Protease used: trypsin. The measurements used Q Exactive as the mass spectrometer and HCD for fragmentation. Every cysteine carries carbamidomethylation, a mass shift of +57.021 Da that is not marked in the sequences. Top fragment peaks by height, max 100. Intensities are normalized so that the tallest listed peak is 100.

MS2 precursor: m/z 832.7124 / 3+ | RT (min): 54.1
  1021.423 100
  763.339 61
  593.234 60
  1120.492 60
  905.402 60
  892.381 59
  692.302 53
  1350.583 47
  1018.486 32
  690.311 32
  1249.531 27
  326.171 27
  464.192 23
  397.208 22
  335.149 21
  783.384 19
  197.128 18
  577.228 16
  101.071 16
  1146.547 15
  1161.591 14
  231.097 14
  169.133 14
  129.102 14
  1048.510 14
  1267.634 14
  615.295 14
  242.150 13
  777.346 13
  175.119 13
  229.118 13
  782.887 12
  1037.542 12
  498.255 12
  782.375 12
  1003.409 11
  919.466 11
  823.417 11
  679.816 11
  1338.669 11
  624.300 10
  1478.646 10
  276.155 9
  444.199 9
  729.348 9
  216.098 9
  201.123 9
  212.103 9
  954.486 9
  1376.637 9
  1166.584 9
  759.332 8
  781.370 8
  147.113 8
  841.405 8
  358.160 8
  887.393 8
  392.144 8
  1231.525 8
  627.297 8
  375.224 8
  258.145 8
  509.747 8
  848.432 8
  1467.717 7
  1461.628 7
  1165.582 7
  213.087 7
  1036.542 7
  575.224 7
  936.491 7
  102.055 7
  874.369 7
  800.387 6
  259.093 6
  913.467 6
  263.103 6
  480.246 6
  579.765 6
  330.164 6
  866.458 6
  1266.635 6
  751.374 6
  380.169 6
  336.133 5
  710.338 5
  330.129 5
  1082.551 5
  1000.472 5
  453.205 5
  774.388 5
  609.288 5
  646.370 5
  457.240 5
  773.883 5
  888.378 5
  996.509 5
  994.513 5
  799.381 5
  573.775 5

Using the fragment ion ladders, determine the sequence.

The precursor at m/z 832.7124 with charge 3+ has a neutral mass of 2495.115 Da.

y ions read from the C-terminal end; the starting point is water plus a proton (19.018):
y1 175.119: +156.101 = R
y2 335.149: +160.030 = C(+57.02)
y3 464.192: +129.043 = E
y4 593.234: +129.042 = tentatively E
y5 692.302: +99.068 = V
y6 763.339: +71.037 = A
y7 892.381: +129.042 = E
y8 1021.423: +129.042 = E
y9 1120.492: +99.069 = V
y10 1249.531: +129.039 = E
y11 1350.583: +101.052 = T
y12 1478.646: +128.063 = Q
Final y -> MH+: 1017.48 = an open gap

b ions in order from the N-terminus, measured from a proton (1.007):
b(n) 577.228: +576.221 = an open gap
b(n) 690.311: +113.083 = L/I
b(n) 777.346: +87.035 = S
b(n) 905.402: +128.056 = Q
b(n) 1018.486: +113.084 = L/I
b(n) 1146.547: +128.061 = Q
b(n) 1376.637: +230.090 = possibly E + T, or M + V (order not shown)

What the steps support is [576.221]LSQLQTEVEEAV[129.042]ECR; they leave the rest open. I and L are not distinguished.

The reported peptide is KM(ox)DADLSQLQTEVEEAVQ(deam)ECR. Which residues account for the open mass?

576.221: KM(ox)DAD, 576.221 by calculation
129.042: Q(deam), 129.043 by calculation
The whole peptide comes to 2495.116 Da, against 2495.115 measured.

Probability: 99%
Fragment assignments: y1 = 175.119, y2 = 335.149, y3 = 464.192, y4 = 593.234, y5 = 692.302, y6 = 763.339, y7 = 892.381, y8 = 1021.423, y9 = 1120.492, y10 = 1249.531, y11 = 1350.583, y12 = 1478.646, b5 = 577.228, b6 = 690.311, b7 = 777.346, b8 = 905.402, b8++ = 453.205, b9 = 1018.486, b9++ = 509.747, b10 = 1146.547, b10++ = 573.775, b11++ = 624.300, b12 = 1376.637, y4-H2O = 575.224, y7-H2O = 874.369, y8-H2O = 1003.409, y10-H2O = 1231.525, y12-NH3 = 1461.628, b7-H2O = 759.332, b7-H2O++ = 380.169, b8-CH4SO = 841.405, b8-H2O = 887.393, b8-NH3 = 888.378, b9-CH4SO = 954.486, b9-H2O = 1000.472, b10-CH4SO = 1082.551, b11-H2O++ = 615.295, b12-H2O++ = 679.816, b13-H2O++ = 729.348, int(LS) = 201.123, int(TE-H2O) = 213.087, int(SQ) = 216.098, int(DL) = 229.118, int(TE) = 231.097, int(QL) = 242.150, int(EE) = 259.093, int(EEA) = 330.129, int(TEV) = 330.164, int(EVE) = 358.160, int(SQLQ) = 457.240, imm. Q = 101.071, imm. E = 102.055